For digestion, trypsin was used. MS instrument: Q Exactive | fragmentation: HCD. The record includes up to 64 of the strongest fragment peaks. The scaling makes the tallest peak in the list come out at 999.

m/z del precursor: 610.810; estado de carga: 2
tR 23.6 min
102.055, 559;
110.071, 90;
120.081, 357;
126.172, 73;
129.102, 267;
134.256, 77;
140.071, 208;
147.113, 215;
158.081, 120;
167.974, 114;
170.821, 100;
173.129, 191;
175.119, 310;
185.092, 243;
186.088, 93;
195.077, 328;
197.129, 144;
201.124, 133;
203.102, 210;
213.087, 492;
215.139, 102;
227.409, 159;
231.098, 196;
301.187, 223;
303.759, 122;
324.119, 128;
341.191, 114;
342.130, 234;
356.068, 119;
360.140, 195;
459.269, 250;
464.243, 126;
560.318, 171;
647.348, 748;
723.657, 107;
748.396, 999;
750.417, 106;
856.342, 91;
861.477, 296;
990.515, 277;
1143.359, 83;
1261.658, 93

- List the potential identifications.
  {"ETELTSTGQVR": "99%"}

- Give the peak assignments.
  {"102.06": "a1", "175.12": "y1", "186.09": "int GQ", "197.13": "int LT-H2O", "203.10": "a2", "213.09": "b2-H2O", "215.14": "int LT", "231.10": "b2", "342.13": "b3-H2O", "360.14": "b3", "459.27": "y4", "560.32": "y5", "647.35": "y6", "748.40": "y7", "861.48": "y8", "990.52": "y9"}